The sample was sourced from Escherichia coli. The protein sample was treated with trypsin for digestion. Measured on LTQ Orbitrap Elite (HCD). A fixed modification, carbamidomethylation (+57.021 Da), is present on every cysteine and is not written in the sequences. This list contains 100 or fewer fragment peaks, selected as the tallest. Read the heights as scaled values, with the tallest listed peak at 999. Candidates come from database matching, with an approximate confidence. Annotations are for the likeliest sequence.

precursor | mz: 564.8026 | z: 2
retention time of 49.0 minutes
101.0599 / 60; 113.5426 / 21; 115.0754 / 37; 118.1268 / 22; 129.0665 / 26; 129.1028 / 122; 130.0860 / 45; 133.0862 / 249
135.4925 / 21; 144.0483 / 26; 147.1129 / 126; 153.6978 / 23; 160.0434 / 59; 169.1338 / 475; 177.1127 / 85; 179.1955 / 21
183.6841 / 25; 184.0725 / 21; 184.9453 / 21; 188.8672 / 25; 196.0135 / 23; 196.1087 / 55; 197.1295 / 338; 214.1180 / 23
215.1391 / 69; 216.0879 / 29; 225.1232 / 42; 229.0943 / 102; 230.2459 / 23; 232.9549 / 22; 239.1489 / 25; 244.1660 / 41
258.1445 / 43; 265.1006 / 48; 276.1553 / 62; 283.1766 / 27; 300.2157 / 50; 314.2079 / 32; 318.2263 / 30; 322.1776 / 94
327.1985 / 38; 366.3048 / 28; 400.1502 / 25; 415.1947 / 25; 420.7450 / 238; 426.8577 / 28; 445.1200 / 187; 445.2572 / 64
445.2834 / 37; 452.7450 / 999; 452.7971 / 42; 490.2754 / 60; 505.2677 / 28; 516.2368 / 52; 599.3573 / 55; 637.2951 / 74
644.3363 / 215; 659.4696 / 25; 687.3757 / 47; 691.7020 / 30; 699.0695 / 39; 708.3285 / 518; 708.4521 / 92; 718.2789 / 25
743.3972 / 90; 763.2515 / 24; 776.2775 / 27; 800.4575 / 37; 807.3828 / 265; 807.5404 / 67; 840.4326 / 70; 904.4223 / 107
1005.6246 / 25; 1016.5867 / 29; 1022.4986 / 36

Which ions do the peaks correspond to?
m/z 129.10: y(1)-H2O+
m/z 130.09: y(1)-NH3+
m/z 147.11: y(1)+
m/z 197.13: a(2)+
m/z 225.12: b(2)+
m/z 258.14: y(2)-H2O+
m/z 276.16: y(2)+
m/z 322.18: b(3)+
m/z 415.19: int PVAM[Oxidation]
m/z 420.75: y(8)-CH4SO++
m/z 452.75: y(8)++

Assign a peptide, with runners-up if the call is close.
[Gln->pyro-Glu]-QIPVAM[Oxidation]TLEK (99%)

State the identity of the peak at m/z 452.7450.
For m/z 452.7450, the assignment is y(8)++: the last 8 residues (PVAMTLEK), charge 2+.